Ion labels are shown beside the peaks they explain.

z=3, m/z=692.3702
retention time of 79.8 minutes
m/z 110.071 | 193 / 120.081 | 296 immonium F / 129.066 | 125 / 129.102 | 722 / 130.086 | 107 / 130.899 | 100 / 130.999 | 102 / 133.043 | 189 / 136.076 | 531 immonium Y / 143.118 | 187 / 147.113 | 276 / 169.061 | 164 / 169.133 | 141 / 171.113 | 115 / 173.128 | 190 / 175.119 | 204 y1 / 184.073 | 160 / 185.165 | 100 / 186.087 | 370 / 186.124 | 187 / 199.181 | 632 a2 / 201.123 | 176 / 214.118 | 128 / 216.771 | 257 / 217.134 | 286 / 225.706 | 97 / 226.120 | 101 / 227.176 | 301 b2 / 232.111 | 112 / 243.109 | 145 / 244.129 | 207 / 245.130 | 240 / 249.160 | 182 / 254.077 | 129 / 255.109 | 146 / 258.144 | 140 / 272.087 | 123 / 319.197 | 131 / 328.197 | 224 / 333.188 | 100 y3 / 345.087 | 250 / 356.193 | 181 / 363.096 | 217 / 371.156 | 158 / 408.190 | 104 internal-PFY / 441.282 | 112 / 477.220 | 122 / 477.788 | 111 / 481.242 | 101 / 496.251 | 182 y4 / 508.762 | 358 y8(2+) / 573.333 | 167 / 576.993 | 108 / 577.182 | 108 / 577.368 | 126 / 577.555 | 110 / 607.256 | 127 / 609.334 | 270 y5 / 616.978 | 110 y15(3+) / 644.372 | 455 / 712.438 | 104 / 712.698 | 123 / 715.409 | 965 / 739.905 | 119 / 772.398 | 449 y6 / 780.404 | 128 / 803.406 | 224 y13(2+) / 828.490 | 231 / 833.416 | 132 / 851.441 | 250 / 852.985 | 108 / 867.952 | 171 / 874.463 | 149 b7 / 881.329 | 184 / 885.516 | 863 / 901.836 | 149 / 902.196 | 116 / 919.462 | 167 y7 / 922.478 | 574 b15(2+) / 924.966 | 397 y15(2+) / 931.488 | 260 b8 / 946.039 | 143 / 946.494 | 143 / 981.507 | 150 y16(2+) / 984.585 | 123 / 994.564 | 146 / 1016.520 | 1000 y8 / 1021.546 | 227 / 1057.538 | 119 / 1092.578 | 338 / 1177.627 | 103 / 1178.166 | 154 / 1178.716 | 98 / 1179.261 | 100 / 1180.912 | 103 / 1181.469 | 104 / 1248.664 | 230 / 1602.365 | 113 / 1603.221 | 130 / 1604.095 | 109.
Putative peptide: ILDKFEQGKPFYLYTGR
Confidence in the match: near certain, 99%
Formula: C99H147N23O26
Monoisotopic mass: 2074.0888 Da
Matched intensity: 30%
Cleavages seen: 13 of 16
Observed mass: 2074.089 Da
Probably mixed in: GQSVLIHTGAGAVGIAANQLAK, charge 3, m/z 692.72; its peaks: y1 = 147.11, b2 = 186.09, y5 = 573.33, y6 = 644.37, y7 = 715.41, y8 = 828.49, y9 = 885.52, y10 = 984.59, b11 = 1021.55, b12 = 1092.58, b14 = 1248.66

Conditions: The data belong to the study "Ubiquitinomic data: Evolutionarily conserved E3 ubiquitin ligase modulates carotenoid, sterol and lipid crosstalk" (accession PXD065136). The sample material stems from Phaffia rhodozyma. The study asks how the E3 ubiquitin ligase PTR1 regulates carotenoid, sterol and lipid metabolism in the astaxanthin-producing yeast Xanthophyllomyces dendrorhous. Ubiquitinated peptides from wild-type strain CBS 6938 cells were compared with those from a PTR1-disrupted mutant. Sample conditions: strain: CBS 6938; material: cells; time: 12 h culture; extract: K-ε-GG ubiquitin remnant peptide enrichment. Digestion protease: trypsin. These are HCD spectra acquired on Q Exactive HF-X.